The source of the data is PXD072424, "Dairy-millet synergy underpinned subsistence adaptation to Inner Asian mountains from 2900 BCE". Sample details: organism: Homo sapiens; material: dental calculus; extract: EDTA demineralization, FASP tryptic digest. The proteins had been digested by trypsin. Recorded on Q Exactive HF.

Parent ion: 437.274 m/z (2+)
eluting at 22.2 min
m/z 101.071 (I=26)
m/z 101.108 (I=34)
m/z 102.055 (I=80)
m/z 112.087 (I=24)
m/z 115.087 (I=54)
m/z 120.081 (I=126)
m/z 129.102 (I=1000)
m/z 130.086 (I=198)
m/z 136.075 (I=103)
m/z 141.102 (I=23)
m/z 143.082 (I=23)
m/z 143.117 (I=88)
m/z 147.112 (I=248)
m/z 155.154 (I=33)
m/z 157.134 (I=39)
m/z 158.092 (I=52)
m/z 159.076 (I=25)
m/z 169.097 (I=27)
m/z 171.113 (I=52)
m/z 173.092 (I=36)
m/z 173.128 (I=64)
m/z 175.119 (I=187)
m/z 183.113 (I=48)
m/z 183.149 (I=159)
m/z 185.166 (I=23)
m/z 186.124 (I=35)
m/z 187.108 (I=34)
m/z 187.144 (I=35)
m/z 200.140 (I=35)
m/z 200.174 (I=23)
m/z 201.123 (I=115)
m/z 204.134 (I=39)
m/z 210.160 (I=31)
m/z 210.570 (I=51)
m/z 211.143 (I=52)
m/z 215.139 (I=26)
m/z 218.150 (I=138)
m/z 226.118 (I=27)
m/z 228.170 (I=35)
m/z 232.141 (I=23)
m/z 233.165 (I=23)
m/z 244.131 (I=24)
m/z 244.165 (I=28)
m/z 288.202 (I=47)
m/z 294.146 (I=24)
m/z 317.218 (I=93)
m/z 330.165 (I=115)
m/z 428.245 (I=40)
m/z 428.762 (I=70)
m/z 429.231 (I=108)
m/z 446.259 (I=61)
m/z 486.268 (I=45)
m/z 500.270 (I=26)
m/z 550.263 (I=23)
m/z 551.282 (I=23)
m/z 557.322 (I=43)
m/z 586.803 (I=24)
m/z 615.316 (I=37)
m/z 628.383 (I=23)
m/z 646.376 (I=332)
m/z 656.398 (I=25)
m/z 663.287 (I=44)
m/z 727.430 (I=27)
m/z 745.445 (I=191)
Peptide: KELQ[Deamidated]KVK
How sure: 0.40
Runners-up: TGIVEKVK (confidence 0.15); VKIESLGK (confidence 0.05)
Different peptides fit this precursor.
Ions assigned under the best match: a1 (101.108) | immonium E (102.055) | y1-H2O (129.102) | y1-NH3 (130.086) | y1 (147.112) | y2-H2O (228.170) | prec-NH3++ (428.762) | b4 (500.270) | b6 (727.430) | y6 (745.445)